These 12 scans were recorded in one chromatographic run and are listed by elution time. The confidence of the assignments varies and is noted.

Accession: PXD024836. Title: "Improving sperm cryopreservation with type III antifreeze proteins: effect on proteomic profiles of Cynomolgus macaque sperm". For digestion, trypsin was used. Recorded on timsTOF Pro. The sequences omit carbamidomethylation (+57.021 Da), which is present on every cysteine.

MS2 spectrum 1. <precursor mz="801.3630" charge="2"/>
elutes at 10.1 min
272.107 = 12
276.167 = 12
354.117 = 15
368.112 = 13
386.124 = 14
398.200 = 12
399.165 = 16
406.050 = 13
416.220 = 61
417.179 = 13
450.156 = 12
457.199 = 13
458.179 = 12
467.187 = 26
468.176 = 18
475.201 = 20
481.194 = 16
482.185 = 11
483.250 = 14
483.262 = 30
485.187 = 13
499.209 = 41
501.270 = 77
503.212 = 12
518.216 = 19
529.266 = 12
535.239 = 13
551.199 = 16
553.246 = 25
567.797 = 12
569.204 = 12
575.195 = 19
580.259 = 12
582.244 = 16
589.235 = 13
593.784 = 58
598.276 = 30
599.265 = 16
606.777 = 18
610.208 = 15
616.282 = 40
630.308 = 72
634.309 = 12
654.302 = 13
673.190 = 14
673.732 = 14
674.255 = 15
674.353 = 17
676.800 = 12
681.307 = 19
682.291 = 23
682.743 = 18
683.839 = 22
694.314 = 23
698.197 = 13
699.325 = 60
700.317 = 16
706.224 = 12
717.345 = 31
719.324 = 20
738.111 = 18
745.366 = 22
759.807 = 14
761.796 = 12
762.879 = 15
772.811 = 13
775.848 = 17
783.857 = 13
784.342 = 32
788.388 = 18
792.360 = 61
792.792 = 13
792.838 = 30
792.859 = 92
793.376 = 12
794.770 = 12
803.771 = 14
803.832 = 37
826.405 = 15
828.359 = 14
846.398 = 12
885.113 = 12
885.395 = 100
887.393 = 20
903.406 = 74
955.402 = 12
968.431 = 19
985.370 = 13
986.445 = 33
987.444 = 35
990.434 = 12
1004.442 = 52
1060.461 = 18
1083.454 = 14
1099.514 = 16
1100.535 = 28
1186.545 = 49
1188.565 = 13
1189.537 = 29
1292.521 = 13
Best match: VDNSS[-18.0106]LTGESEPQTR
How sure: 45%
Runners-up: VDNSSLT[-18.0106]GESEPQTR (prob. 40%)
Positional isomers that this scan does not fully resolve.
Neutral mass: 1600.711 Da
Assigned peaks under the best match:
| m/z | ion |
|---|---|
| 885.395 | b9 |
| 792.859 | parent-NH3++ |
| 501.270 | y4 |
| 903.406 | y8 |
| 630.308 | y5 |
| 792.360 | parent-H2O++ |
| 699.325 | b7 |
| 593.784 | y11++ |
| 1004.442 | y9 |
| 1186.545 | y11 |
| 987.444 | y9-NH3 |
| 986.445 | y9-H2O |
| 717.345 | y6 |
| 598.276 | b6 |
| 483.262 | y4-H2O |
| 1100.535 | y10-NH3 |
| 467.187 | b5-H2O |
| 682.291 | b7-NH3 |
| 694.314 | y13++ |
| 681.307 | b7-H2O |
| 468.176 | b5-NH3 |
| 700.317 | y6-NH3 |
| 1099.514 | y10-H2O |
| 1083.454 | b11-H2O |
| 828.359 | y7-H2O |
| 386.124 | internal DNSS[-18.0106] |
| 457.199 | a5 |
| 485.187 | b5 |
| 276.167 | y2 |
| 580.259 | b6-H2O |
| 846.398 | y7 |
| 955.402 | b10-NH3 |

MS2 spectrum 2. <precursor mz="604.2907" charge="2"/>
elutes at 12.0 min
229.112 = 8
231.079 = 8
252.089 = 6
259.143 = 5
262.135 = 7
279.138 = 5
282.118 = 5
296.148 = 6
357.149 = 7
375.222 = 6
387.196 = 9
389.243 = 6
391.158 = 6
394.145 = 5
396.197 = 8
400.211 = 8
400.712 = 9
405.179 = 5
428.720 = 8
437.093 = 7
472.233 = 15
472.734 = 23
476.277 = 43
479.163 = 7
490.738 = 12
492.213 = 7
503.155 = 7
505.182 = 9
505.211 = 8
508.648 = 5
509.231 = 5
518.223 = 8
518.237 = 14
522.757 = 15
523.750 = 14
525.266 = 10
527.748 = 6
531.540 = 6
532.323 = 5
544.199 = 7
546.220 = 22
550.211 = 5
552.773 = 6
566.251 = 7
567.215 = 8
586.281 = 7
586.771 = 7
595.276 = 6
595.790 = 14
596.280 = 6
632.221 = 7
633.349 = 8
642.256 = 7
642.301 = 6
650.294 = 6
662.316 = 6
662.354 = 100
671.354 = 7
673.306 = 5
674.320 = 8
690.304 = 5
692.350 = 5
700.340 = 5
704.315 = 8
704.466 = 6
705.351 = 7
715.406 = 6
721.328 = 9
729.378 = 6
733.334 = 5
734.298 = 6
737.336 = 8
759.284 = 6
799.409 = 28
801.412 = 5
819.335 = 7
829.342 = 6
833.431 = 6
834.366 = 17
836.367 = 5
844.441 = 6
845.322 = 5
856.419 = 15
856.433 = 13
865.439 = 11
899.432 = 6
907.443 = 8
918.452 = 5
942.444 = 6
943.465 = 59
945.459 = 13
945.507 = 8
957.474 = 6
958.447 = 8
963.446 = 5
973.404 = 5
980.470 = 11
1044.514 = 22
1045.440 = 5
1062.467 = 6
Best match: YTSGHWSLTR
How sure: 99%
Runners-up: none in contention
Mass error: -9.4 ppm
Neutral mass: 1206.567 Da
Assigned peaks:
| m/z | ion |
|---|---|
| 662.354 | y5 |
| 943.465 | y8 |
| 476.277 | y4 |
| 799.409 | y6 |
| 1044.514 | y9 |
| 546.220 | b5 |
| 522.757 | y9++ |
| 472.233 | y8++ |
| 856.433 | y7 |
| 387.196 | internal WSL |
| 400.211 | y6++ |
| 428.720 | y7++ |
| 819.335 | b7 |
| 389.243 | y3 |
| 391.158 | b4-H2O |
| 595.276 | parent-H2O++ |
| 282.118 | internal SGH |

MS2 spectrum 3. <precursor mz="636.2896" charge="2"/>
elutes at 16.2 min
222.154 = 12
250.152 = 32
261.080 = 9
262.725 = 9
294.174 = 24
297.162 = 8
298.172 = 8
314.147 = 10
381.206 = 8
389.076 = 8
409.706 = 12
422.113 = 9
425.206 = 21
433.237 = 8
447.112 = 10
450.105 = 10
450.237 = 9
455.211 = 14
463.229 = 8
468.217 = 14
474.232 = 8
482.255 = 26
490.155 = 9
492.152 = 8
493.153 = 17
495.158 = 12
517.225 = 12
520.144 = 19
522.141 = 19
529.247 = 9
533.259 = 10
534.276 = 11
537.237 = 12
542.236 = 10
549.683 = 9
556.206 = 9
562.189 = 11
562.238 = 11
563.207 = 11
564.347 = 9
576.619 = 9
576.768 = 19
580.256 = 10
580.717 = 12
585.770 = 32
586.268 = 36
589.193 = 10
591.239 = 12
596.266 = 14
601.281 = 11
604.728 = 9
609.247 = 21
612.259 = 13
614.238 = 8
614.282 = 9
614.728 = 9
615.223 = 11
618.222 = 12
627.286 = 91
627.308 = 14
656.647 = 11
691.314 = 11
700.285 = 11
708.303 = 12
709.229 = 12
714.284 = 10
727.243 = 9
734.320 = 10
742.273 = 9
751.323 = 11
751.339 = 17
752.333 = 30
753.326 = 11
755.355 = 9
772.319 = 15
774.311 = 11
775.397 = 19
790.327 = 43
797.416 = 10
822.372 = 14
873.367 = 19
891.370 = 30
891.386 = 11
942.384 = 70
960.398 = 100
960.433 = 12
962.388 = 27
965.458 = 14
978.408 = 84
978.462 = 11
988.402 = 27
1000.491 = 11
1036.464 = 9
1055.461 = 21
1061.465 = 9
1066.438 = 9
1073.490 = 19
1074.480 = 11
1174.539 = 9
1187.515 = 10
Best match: TPISTYS[-18.0106]DSYR
How sure: 30%
Runners-up: TPISTYSD[-18.0106]SYR (prob. 30%); TPIST[-18.0106]YSDSYR (prob. 20%); TPIS[-18.0106]TYSDSYR (prob. 10%)
Positional isomers that this scan does not fully resolve.
Neutral mass: 1270.565 Da
Assigned peaks under the best match:
| m/z | ion |
|---|---|
| 960.398 | y8 |
| 627.286 | parent-H2O++ |
| 942.384 | y8-H2O |
| 586.268 | y10++ isotope |
| 585.770 | y10++ |
| 482.255 | b5-H2O |
| 425.206 | y3 |
| 1055.461 | y9-H2O |
| 576.768 | y10-H2O++ |
| 873.367 | y7 |
| 1073.490 | y9 |
| 772.319 | y6 |
| 298.172 | internal PIS |
| 381.206 | b4-H2O |

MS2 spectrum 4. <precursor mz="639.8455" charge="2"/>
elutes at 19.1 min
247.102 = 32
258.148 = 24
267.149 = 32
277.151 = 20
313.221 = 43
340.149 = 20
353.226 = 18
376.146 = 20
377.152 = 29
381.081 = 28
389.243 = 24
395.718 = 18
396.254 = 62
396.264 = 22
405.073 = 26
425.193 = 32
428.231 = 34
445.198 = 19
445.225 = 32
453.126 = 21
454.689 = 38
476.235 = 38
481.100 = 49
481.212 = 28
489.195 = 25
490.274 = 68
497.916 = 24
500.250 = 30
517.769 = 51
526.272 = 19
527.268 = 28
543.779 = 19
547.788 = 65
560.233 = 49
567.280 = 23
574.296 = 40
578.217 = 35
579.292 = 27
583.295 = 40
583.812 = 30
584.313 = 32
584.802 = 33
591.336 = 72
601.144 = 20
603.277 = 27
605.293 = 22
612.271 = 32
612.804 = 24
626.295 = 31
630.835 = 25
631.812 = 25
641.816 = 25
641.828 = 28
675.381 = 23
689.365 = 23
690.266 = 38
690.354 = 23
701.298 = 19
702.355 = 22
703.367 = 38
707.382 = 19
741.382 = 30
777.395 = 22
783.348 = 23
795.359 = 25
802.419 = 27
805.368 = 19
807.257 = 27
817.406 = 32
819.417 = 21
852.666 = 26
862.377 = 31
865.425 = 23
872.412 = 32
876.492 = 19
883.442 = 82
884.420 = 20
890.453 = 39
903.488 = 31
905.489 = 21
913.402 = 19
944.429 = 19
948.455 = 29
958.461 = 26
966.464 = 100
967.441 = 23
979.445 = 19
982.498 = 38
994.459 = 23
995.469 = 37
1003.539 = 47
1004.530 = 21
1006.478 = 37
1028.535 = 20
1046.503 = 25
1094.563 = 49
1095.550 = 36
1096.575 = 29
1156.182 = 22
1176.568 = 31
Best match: LAKT[-18.0106]YETTLEK
How sure: 60%
Runners-up: LAKTYE[-18.0106]TTLEK (prob. 25%)
Positional isomers that this scan does not fully resolve.
Neutral mass: 1277.676 Da
Assigned peaks under the best match:
| m/z | ion |
|---|---|
| 966.464 | y8 |
| 883.442 | y7 |
| 591.336 | y5 |
| 547.788 | y9++ |
| 1094.563 | y9 |
| 1003.539 | b9 |
| 313.221 | b3 |
| 574.296 | y10-H2O++ |
| 583.295 | y10++ |
| 890.453 | b8 |
| 445.225 | internal ETTL |
| 948.455 | y8-H2O |
| 630.835 | parent-H2O++ |
| 389.243 | y3 |
| 258.148 | y2-H2O |
| 865.425 | y7-H2O |
| 702.355 | y6-H2O |
| 396.264 | b4 |
| 376.146 | internal T[-18.0106]YE |

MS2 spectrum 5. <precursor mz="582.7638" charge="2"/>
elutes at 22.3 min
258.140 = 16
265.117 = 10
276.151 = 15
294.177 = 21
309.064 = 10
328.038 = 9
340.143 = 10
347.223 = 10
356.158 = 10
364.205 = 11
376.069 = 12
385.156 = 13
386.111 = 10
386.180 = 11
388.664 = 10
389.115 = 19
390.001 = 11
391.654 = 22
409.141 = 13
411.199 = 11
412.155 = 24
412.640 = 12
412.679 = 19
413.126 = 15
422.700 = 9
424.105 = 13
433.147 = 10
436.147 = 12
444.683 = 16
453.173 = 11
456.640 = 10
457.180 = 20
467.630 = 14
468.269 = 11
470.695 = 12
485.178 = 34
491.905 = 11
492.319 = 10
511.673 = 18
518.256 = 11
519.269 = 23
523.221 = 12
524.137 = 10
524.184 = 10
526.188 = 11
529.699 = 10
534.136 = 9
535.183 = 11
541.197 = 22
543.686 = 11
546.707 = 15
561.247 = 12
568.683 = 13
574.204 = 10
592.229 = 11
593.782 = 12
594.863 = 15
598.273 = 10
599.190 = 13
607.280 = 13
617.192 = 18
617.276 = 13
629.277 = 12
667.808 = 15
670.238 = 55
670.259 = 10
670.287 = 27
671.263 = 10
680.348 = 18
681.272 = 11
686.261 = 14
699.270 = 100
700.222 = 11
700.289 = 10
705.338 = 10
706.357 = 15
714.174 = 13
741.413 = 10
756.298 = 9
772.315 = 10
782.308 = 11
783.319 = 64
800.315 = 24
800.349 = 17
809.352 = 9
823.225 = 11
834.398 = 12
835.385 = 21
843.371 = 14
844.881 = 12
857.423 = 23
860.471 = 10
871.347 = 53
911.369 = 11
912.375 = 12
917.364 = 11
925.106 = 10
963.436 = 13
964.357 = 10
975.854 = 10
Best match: QCD[-18.0106]VVDTAFK
How sure: 60%
Runners-up: none in contention
Neutral mass: 1163.513 Da
Assigned peaks:
| m/z | ion |
|---|---|
| 699.270 | b6 |
| 871.347 | b8 |
| 485.178 | b4 |
| 800.315 | b7 |
| 294.177 | y2 |
| 457.180 | a4 |
| 680.348 | y6 |
| 681.272 | b6-H2O |
| 782.308 | b7-H2O |
| 386.111 | b3 |

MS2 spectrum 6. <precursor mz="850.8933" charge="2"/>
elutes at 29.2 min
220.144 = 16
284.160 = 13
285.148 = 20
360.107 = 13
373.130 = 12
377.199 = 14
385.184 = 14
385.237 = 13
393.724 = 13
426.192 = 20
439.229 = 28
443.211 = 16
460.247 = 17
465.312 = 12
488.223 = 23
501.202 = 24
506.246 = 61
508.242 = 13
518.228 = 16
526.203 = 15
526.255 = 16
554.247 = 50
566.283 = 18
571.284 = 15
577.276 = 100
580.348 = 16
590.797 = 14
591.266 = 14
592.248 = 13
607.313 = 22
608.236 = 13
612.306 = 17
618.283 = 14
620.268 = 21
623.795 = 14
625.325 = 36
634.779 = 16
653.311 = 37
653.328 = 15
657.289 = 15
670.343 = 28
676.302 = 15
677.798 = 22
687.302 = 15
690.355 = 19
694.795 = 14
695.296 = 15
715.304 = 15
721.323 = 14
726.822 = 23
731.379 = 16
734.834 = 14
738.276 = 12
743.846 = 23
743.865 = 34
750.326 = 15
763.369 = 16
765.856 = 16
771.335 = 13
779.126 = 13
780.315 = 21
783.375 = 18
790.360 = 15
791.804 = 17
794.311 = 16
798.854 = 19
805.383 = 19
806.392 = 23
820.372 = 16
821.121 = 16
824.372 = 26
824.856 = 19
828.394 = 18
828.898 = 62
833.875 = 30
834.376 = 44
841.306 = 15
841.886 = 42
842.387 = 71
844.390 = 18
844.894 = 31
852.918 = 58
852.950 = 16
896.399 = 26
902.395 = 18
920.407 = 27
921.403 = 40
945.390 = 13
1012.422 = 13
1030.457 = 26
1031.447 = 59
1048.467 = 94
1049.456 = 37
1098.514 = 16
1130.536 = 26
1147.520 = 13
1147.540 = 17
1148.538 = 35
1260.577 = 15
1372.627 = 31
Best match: SQLN[-17.0265]QVQDDLAETEK
How sure: 35%
Runners-up: SQLNQ[-17.0265]VQDDLAETEK (prob. 30%); SQ[-17.0265]LNQVQDDLAETEK (prob. 10%)
Positional isomers that this scan does not fully resolve.
Neutral mass: 1699.772 Da
Assigned peaks under the best match:
| m/z | ion |
|---|---|
| 577.276 | y5 |
| 1048.467 | y9 |
| 842.387 | parent-NH3++ |
| 506.246 | y4 |
| 1031.447 | y9-NH3 |
| 554.247 | b5 |
| 841.886 | parent-H2O++ |
| 625.325 | a6 |
| 1372.627 | y12 |
| 920.407 | y8 |
| 896.399 | b8 |
| 1030.457 | y9-H2O |
| 488.223 | y4-H2O |
| 677.798 | y12-H2O++ |
| 426.192 | b4 |
| 798.854 | y14-NH3++ |
| 805.383 | y7 |
| 690.355 | y6 |
| 902.395 | y8-H2O |
| 1147.540 | y10 |
| 763.369 | b7-H2O |
| 526.255 | a5 |
| 653.328 | b6 |
| 377.199 | y3 |
| 734.834 | y13-NH3++ |

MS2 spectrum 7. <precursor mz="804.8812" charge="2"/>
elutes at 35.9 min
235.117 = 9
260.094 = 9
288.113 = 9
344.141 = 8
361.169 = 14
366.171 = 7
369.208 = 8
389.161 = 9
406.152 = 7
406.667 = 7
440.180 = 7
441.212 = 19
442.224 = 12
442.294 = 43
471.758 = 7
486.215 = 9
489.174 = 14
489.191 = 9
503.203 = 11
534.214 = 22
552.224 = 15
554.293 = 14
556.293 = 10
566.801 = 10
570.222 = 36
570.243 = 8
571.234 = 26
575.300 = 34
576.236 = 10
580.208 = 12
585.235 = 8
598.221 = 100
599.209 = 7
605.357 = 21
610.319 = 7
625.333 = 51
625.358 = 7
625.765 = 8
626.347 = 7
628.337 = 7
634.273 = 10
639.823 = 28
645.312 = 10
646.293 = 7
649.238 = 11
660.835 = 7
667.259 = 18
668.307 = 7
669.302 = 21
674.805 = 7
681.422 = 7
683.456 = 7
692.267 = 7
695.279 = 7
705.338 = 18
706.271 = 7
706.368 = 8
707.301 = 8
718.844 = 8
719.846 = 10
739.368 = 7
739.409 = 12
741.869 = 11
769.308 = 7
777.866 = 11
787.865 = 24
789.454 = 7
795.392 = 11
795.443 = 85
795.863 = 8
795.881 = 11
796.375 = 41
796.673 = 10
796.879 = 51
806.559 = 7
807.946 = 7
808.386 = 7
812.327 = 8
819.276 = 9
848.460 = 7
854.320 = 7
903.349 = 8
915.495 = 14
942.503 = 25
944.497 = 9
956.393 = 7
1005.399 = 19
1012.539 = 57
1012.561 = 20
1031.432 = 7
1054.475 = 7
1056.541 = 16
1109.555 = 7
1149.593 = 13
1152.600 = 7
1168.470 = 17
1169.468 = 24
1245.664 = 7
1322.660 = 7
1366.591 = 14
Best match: ATDTYNFGIALEHR as its M+1 isotope
How sure: 90%
Runners-up: none in contention
Neutral mass: 1607.748 Da (M+1 peak)
Assigned peaks:
| m/z | ion |
|---|---|
| 795.443 | y7 |
| 625.333 | y5 |
| 942.503 | y8 |
| 534.214 | b5-H2O |
| 441.212 | y3 |
| 1056.541 | y9 |
| 552.224 | b5 |
| 554.293 | y4 |
| 361.169 | a4 |
| 795.881 | parent-NH3++ |
| 649.238 | b6-NH3 |
| 795.392 | parent-H2O++ |
| 288.113 | b3 |
| 389.161 | b4 |
| 471.758 | y8++ |
| 1054.475 | b10 |
| 610.319 | y10++ |
| 660.835 | y11++ |

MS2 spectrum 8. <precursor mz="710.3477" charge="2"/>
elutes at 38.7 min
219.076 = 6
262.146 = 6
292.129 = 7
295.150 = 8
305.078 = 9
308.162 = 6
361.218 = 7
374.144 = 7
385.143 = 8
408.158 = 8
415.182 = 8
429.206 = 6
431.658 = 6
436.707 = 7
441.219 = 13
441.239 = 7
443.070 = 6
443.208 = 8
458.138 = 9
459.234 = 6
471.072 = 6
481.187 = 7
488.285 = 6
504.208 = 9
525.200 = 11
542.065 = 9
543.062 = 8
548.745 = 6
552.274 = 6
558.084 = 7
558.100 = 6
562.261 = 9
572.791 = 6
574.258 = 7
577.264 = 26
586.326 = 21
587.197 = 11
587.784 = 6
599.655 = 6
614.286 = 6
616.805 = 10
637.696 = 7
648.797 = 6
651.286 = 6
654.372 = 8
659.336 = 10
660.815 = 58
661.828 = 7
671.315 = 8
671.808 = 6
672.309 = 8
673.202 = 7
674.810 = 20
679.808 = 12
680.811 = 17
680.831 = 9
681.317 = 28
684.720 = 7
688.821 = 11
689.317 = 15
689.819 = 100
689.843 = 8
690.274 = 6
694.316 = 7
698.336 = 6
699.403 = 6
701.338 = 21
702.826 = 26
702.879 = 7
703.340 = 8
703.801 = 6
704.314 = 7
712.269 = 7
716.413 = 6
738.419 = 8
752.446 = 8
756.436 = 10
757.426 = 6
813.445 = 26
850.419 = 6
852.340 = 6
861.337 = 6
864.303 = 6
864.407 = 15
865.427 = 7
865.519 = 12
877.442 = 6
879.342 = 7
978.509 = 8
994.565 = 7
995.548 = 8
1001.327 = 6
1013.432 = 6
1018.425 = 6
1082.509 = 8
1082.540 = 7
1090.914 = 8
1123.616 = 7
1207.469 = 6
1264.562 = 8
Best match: VPSCYGGIGAPVSR
How sure: 99%
Runners-up: none in contention
Mass error: -11.8 ppm
Neutral mass: 1418.681 Da
Assigned peaks:
| m/z | ion |
|---|---|
| 660.815 | y13++ |
| 813.445 | y9 |
| 701.338 | parent-H2O++ |
| 586.326 | y6 |
| 756.436 | y8 |
| 738.419 | y8-H2O |
| 441.239 | y4-NH3 |
| 361.218 | y3 |
| 699.403 | y7 |
| 262.146 | y2 |

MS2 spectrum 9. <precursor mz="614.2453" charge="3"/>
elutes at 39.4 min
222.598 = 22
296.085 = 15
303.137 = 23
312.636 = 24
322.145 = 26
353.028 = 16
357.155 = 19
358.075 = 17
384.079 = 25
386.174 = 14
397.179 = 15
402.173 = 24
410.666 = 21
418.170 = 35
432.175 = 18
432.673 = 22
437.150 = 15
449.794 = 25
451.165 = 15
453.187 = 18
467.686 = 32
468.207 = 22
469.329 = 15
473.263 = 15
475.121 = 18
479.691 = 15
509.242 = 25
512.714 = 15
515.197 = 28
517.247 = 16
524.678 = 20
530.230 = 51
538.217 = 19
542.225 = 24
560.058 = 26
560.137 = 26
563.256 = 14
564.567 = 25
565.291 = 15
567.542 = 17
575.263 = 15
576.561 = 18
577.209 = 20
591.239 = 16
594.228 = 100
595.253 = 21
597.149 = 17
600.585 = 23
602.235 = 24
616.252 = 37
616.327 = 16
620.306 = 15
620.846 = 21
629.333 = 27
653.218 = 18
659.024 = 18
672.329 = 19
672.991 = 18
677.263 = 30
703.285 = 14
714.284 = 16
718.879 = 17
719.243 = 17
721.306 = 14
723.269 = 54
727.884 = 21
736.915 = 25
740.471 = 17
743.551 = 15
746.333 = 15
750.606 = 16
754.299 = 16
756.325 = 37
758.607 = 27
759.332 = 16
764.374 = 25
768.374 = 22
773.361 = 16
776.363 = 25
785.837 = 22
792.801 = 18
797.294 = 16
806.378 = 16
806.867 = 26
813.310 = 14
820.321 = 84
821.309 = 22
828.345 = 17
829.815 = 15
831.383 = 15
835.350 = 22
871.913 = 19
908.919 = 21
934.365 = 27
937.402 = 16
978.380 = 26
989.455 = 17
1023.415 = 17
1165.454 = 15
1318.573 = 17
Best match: DNFHYWASPEGSM[+15.9949]HF
How sure: 75%
Runners-up: none in contention
Neutral mass: 1839.714 Da
Assigned peaks:
| m/z | ion |
|---|---|
| 594.228 | y5 |
| 820.321 | y7 |
| 723.269 | y6 |
| 530.230 | y5-CH4SO |
| 756.325 | y7-CH4SO |
| 467.686 | b7++ |
| 677.263 | b5 |
| 934.365 | b7 |
| 978.380 | y9 |
| 303.137 | y2 |
| 410.666 | y7++ |
| 432.175 | b6++ |
| 829.815 | b14-NH3++ |

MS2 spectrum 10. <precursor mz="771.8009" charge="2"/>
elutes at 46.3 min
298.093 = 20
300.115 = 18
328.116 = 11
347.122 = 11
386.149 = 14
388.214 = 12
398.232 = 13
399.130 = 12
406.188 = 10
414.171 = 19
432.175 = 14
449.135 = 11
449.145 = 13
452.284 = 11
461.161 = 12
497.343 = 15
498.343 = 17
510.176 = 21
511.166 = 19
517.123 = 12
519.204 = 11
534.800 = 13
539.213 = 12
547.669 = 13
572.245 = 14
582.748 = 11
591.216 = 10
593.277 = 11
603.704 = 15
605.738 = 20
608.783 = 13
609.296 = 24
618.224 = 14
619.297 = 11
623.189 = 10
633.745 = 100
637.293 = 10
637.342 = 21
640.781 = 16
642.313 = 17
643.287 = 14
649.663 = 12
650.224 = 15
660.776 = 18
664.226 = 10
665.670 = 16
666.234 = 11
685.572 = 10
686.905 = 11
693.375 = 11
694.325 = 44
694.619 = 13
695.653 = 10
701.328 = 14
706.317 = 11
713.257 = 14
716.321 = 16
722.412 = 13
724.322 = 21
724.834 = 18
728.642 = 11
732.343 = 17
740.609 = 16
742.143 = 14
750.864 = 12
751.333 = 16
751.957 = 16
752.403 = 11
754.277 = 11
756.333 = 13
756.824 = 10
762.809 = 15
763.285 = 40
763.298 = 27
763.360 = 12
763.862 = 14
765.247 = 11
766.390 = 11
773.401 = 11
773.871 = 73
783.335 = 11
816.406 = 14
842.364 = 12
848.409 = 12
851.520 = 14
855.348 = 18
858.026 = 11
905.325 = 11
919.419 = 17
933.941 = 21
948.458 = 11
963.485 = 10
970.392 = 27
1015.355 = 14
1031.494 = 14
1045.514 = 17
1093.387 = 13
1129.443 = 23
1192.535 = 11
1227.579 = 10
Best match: EFHCNMDGYVDR
How sure: 55%
Runners-up: none in contention
Neutral mass: 1541.587 Da
Assigned peaks:
| m/z | ion |
|---|---|
| 633.745 | y10++ |
| 763.298 | parent-NH3++ |
| 609.296 | y5 |
| 1129.443 | y9 |
| 724.322 | y6 |
| 414.171 | b3 |
| 855.348 | y7 |
| 762.809 | parent-H2O++ |
| 618.224 | b10-H2O++ |
| 706.317 | y6-H2O |

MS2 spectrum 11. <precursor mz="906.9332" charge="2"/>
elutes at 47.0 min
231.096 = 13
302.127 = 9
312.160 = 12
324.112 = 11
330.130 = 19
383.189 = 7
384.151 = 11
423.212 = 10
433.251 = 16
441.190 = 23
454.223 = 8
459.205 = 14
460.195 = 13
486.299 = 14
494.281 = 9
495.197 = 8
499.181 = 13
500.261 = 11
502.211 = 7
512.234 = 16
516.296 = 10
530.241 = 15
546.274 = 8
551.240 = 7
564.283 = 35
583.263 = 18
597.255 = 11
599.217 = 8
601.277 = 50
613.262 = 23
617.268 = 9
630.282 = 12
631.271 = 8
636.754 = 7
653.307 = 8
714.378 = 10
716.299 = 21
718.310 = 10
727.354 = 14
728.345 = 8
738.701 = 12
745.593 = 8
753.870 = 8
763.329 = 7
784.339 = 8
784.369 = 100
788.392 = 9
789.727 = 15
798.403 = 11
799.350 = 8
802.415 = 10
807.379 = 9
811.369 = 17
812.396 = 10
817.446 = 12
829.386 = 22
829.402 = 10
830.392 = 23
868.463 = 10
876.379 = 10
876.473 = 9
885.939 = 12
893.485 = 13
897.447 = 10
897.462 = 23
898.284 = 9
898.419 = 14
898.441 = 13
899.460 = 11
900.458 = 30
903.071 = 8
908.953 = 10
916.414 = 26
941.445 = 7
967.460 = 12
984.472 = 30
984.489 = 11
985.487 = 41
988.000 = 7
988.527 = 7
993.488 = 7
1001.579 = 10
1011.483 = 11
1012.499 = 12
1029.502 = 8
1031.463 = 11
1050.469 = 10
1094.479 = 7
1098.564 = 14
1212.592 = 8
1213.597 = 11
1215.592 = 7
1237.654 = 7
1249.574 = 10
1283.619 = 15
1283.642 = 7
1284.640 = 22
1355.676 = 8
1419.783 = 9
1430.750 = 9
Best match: TVEEAADLSLGYMK[+43.0058]SR
How sure: 85%
Runners-up: none in contention
Mass error: -11.3 ppm
Neutral mass: 1811.852 Da
Assigned peaks:
| m/z | ion |
|---|---|
| 784.369 | y6 |
| 601.277 | b6 |
| 564.283 | y4 |
| 916.414 | b9 |
| 441.190 | b4-H2O |
| 830.392 | b8 isotope |
| 897.462 | y7 |
| 829.386 | b8 |
| 716.299 | b7 |
| 583.263 | b6-H2O |
| 811.369 | b8-H2O |
| 433.251 | y3 |
| 512.234 | b5-H2O |
| 530.241 | b5 |
| 898.419 | parent-NH3++ |
| 459.205 | b4 |
| 727.354 | y5 |
| 967.460 | y8-NH3 |
| 312.160 | b3-H2O |
| 1213.597 | y10 isotope |
| 1011.483 | b10-H2O |
| 984.489 | y8 |
| 1249.574 | b12 |
| 1212.592 | y10 |
| 546.274 | y4-H2O |
| 1029.502 | b10 |
| 1283.642 | y11 |

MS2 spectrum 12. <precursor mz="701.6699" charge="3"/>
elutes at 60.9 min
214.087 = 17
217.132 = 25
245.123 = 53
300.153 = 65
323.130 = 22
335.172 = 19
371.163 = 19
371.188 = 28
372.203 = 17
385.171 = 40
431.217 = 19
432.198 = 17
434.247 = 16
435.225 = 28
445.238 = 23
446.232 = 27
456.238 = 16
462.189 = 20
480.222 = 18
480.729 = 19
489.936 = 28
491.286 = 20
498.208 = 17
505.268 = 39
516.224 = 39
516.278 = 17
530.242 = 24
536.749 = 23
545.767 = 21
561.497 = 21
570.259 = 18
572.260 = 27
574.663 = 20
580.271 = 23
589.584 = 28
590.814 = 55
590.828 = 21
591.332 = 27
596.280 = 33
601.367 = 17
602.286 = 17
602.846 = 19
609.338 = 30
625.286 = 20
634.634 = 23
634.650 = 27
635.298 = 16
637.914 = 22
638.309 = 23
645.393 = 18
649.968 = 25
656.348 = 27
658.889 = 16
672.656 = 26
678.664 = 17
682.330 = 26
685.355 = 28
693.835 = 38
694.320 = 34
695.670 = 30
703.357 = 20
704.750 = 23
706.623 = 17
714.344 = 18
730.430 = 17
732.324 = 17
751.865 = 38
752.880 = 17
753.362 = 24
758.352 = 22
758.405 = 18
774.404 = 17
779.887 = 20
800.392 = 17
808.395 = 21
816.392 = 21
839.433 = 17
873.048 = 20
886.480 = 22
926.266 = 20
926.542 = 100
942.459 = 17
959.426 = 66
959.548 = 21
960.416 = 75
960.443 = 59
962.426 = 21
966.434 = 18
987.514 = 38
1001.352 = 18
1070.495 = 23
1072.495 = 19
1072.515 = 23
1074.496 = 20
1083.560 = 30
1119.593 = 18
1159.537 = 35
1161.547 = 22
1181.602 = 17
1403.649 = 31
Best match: ALDATEVPFSIAT[-18.0106]DNLQCR
How sure: 20%
Runners-up: ALDATEVPFSIATD[-18.0106]NLQCR (prob. 15%)
Positional isomers that this scan does not fully resolve.
Neutral mass: 2101.988 Da
Assigned peaks under the best match:
| m/z | ion |
|---|---|
| 959.426 | y8 |
| 300.153 | b3 |
| 693.835 | y12-NH3++ |
| 751.865 | y13++ |
| 1159.537 | y10 |
| 1403.649 | y12 |
| 695.670 | parent-H2O+++ |
| 371.188 | b4 |
| 682.330 | b7-H2O |
| 580.271 | y10++ |
| 536.749 | y9++ |
| 1072.515 | y9 |
| 816.392 | y14++ |
| 480.222 | y8++ |